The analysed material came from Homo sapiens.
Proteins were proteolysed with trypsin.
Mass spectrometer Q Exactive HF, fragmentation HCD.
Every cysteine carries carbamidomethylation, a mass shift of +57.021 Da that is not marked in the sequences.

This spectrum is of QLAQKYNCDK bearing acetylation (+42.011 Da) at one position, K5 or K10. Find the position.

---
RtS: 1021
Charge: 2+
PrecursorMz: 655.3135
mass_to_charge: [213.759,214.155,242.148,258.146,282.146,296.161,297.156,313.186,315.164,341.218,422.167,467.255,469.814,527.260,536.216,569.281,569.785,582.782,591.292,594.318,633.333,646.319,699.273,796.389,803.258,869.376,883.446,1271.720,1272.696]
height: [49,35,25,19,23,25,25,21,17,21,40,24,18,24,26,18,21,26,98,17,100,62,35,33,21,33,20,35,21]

Ion(s) y3 at 422.167, y4 at 536.216 and y5 at 699.273: match for K5, no match for K10. The peptide is QLAQK(ac)YNCDK; the site is K5.

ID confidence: confident
Matched peaks: 591.292 is y9^2 | 422.167 is y3 | 214.155 is a2 | 699.273 is y5 | 869.376 is y6 | 536.216 is y4 | 242.148 is b2 | 296.161 is b3-NH3 | 313.186 is b3 | 594.318 is b5-NH3